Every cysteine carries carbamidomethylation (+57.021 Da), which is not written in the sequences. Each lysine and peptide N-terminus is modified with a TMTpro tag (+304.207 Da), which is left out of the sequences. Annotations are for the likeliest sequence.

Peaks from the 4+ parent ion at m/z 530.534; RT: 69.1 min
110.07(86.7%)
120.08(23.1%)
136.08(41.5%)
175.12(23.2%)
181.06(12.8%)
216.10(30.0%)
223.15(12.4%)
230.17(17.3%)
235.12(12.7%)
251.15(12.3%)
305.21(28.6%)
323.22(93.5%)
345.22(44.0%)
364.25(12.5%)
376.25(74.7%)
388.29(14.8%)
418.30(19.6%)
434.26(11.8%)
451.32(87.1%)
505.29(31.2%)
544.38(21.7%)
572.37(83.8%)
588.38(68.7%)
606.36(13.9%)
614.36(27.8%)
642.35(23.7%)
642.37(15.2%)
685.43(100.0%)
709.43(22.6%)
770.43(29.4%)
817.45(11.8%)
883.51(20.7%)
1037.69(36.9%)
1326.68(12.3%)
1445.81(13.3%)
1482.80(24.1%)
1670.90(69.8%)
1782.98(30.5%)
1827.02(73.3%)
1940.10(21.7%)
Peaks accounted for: 451.32 (y1 +K); 588.38 (y2 +H); 685.43 (y3 +P); 364.25 (a1); 110.07 (imm(H)); 120.08 (imm(F)); 136.08 (imm(Y)); 305.21 (whole tag)
Candidates:
  SQFSLTN(deam)GMYPHK [speculative, 35%]
Precursor neutral mass: 2118.107 Da

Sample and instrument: Source organism: Mus musculus. Conditions of this sample: material: chondrocytes; extract: total protein (unenriched); fraction: 11. Cleaved with trypsin. Acquired on Orbitrap Fusion Lumos.